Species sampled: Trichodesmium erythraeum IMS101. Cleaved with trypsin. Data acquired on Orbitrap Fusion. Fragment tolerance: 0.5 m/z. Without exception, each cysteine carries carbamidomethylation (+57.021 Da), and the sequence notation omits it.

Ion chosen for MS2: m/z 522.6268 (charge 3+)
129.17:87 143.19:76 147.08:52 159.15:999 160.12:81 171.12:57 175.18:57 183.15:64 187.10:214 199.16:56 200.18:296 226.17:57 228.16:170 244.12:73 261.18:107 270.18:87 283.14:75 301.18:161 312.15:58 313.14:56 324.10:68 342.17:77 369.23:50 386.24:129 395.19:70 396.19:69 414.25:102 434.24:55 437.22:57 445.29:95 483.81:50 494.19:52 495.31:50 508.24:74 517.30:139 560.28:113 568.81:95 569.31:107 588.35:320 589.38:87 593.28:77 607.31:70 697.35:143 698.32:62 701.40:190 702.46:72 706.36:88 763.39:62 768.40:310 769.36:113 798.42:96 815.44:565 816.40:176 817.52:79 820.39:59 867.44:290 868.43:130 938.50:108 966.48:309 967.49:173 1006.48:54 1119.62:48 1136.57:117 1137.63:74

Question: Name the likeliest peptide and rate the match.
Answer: {"SVSGVGIVVAHDAINK": "99%"}

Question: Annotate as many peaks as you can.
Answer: {"129.17": "y(1)-H2O", "147.08": "y(1)", "159.15": "a(2)", "187.10": "b(2)", "261.18": "y(2)", "434.24": "y(8)++", "445.29": "y(4)", "483.81": "y(9)++", "560.28": "y(5)", "569.31": "y(11)++", "697.35": "y(6)", "698.32": "y(6) isotope", "701.40": "b(15)-H2O++", "768.40": "y(7)", "769.36": "y(7) isotope", "798.42": "b(9)", "867.44": "y(8)", "868.43": "y(8) isotope", "966.48": "y(9)", "967.49": "y(9) isotope", "1006.48": "b(11)", "1119.62": "y(11)-NH3", "1136.57": "y(11)", "1137.63": "y(11) isotope"}

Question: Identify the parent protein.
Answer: Phosphoglycerate mutase (Tery_2181, Q113B2), residues 376 to 391.

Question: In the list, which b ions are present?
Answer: b2, b9 and b11.

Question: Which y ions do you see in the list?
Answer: y1, y2, y4, y5, y6, y7, y8, y9 and y11.

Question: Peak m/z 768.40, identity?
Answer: mz=768.40; ion=y(7); description=the last 7 residues (AHDAINK), charge 1+